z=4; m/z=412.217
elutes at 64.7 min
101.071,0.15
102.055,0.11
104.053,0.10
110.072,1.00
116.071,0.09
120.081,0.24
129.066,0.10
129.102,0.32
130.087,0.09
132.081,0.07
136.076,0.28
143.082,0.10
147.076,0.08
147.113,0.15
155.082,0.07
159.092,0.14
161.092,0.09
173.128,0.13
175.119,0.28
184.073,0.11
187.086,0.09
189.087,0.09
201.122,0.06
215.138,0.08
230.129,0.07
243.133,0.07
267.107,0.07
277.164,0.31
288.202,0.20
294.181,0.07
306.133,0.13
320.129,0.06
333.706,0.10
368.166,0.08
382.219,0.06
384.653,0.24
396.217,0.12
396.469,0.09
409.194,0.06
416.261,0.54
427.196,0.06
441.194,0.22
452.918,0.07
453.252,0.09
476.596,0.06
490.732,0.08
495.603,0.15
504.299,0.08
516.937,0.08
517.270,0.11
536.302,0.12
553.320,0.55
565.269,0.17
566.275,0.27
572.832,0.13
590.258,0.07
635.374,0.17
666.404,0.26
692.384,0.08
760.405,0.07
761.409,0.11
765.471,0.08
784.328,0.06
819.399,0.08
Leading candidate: PGAM[+15.9949]EHELVLHQLR [70%] or P[+15.9949]GAMEHELVLHQLR [25%]
The peaks do not settle the modification site.
Explained peaks (best match): 101.071 imm(Q), 102.055 imm(E), 104.053 imm(M), 110.072 imm(H), 129.066 int. GA, 155.082 b2, 175.119 y1, 215.138 int. EL-28, 243.133 int. EL, 267.107 int. EH, 277.164 y4^2, 288.202 y2, 320.129 b6^2, 333.706 y5^2, 382.219 y9^3, 384.653 b7^2, 396.217 precursor-64^4, 396.469 precursor-64^4 isotope, 416.261 y3, 441.194 b8^2, 490.732 b9^2, 504.299 y8^2, 516.937 y13^3, 517.270 y13^3 isotope, 553.320 y4, 572.832 y9^2, 666.404 y5, 765.471 y6

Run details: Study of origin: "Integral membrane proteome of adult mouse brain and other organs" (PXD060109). Sample from Mus musculus. Experimental condition: genotype: wild type; material: skeletal muscle; extract: integral membrane fraction (carbonate-extracted); time: adult. The digesting enzyme was trypsin.